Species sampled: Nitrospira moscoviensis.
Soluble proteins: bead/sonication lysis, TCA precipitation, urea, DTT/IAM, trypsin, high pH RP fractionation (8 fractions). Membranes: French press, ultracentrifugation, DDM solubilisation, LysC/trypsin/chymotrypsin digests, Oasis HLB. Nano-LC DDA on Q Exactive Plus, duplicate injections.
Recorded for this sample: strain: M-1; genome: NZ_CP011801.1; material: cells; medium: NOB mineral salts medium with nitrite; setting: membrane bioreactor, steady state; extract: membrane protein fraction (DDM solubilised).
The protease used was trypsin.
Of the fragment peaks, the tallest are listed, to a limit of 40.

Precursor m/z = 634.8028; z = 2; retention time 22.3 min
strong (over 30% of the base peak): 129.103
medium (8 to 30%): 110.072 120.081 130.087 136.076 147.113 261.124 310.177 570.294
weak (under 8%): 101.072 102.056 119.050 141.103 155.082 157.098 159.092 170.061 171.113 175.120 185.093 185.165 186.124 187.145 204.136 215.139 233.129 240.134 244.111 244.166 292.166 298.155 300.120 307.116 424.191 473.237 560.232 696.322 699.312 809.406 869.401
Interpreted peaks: 129.103: y1-H2O; 136.076: imm. Y; 570.294: y4; 310.177: y2; 147.113: y1; 130.087: y1-NH3; 869.401: y7; 300.120: internal-PSD; 159.092: imm. W; 699.312: b6; 424.191: internal-PYY; 244.111: a2; 473.237: y3; 292.166: y2-H2O
Possible identities:
* (fo)-GWKPSDPYYK, 85%
Error: +2.9 ppm | Cleavages seen: 5 of 9 | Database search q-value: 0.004 | Measured neutral mass: 1267.591 Da